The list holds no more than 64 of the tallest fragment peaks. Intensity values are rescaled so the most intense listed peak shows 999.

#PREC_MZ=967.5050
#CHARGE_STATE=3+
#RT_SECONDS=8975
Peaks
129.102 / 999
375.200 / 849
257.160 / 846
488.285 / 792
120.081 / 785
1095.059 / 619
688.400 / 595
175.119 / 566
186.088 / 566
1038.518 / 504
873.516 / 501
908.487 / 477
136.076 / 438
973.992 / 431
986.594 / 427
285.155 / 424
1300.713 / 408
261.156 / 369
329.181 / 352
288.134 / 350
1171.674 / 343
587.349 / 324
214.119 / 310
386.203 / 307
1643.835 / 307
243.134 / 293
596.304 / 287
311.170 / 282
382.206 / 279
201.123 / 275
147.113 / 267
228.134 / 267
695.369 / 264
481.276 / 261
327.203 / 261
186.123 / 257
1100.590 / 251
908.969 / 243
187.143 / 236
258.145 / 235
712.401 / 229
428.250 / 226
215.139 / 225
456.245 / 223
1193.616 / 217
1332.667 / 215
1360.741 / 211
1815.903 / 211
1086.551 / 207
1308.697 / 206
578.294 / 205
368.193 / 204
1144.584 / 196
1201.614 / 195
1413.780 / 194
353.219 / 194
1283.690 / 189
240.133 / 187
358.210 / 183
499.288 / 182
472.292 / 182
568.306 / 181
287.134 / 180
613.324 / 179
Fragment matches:
m/z 129.102: y(1)-H2O
m/z 147.113: y(1)
m/z 186.088: b(3)
m/z 186.123: int(NV-CO)
m/z 187.143: int(TL-CO)
m/z 201.123: int(VT)
m/z 214.119: int(NV)
m/z 215.139: int(TL)
m/z 228.134: int(LN)
m/z 240.133: int(GVT-H2O)
m/z 243.134: int(LE)
m/z 257.160: a(4)
m/z 258.145: int(GVT)
m/z 261.156: y(2)
m/z 285.155: b(4)
m/z 311.170: int(TLN-H2O)
m/z 327.203: int(LNV)
m/z 329.181: int(TLN)
m/z 358.210: a(5)
m/z 368.193: b(5)-H2O
m/z 375.200: y(3)
m/z 386.203: b(5)
m/z 428.250: y(7)-H2O^2
m/z 456.245: int(NVLE)
m/z 481.276: b(6)-H2O
m/z 488.285: y(4)
m/z 499.288: b(6)
m/z 587.349: y(5)
m/z 596.304: b(7)-NH3
m/z 613.324: b(7)
m/z 688.400: y(6)
m/z 695.369: b(8)-NH3
m/z 712.401: b(8)
m/z 873.516: y(7)
m/z 908.487: y(16)^2
m/z 973.992: y(17)^2
m/z 986.594: y(8)
m/z 1038.518: y(18)^2
m/z 1086.551: y(19)-NH3^2
m/z 1095.059: y(19)^2
m/z 1144.584: y(20)^2
m/z 1171.674: y(10)
m/z 1201.614: y(21)^2
m/z 1283.690: y(11)-NH3
m/z 1300.713: y(11)
m/z 1308.697: y(23)^2
m/z 1413.780: y(12)
m/z 1643.835: y(14)
Peptide candidates:
1. GAGVTLNVLEMTADDLENALK(cam)TVINNK (90%)
Modifications: carbamidomethylation on K21; Elemental formula: C123H210N34O44S; Theoretical neutral mass: 2899.4961 Da; Precursor mass error: -1.0 ppm; Matched intensity: 78%; Backbone bonds with an ion: 21 of 26; Residues whose order the peaks leave open: G1-G3, T12-A13, N18-A19

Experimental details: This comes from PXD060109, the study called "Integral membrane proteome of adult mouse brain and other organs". The analysed material came from Mus musculus. Recorded for this sample: genotype: wild type; material: kidney; extract: integral membrane fraction (carbonate-extracted); time: adult. Digestion of the proteins employed trypsin.